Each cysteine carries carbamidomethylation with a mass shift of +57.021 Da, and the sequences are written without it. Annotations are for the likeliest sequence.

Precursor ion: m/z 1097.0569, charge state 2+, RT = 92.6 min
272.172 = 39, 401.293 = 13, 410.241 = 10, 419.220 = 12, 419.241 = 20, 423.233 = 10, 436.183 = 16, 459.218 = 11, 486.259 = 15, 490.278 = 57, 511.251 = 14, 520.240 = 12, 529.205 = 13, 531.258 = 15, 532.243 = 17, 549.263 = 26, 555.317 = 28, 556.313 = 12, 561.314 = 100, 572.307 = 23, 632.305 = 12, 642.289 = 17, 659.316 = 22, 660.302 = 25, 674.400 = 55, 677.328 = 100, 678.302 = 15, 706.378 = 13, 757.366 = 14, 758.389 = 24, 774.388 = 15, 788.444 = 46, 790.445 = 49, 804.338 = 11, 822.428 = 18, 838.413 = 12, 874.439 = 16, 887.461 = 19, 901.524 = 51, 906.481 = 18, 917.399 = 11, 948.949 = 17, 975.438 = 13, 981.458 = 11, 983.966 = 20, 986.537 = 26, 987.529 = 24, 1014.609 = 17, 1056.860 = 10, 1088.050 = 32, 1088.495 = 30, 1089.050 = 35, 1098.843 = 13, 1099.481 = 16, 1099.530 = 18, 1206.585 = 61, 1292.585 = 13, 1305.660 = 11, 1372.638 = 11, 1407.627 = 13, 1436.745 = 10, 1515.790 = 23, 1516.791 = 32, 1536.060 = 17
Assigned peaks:
272.172,y2
419.241,y3
490.278,y4
561.314,y5
674.400,y6
788.444,y7
901.524,y8
1014.609,y9
1436.745,y12
983.966,y17(2+)
555.317,b5
757.366,b7
917.399,b8
1292.585,b11
1088.050,prec-H2O(2+)
Rank 1: LLAEQSDCDFILNIAAFPR - 99%
Modifications: only the fixed ones | Chemical formula: C98H153N25O30S | Calculated monoisotopic mass: 2192.0936 Da | Error: +2.6 ppm | Observed mass: 2192.099 Da | Stretches of unproven order: A3-Q5, S6-D7, D9-F10, P18-R19

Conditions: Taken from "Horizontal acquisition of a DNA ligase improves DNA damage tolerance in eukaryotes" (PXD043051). The biological source of the sample is Adineta vaga. Sample conditions: material: whole animal soluble protein extract. Digestion: trypsin. Instrument of acquisition: timsTOF Pro.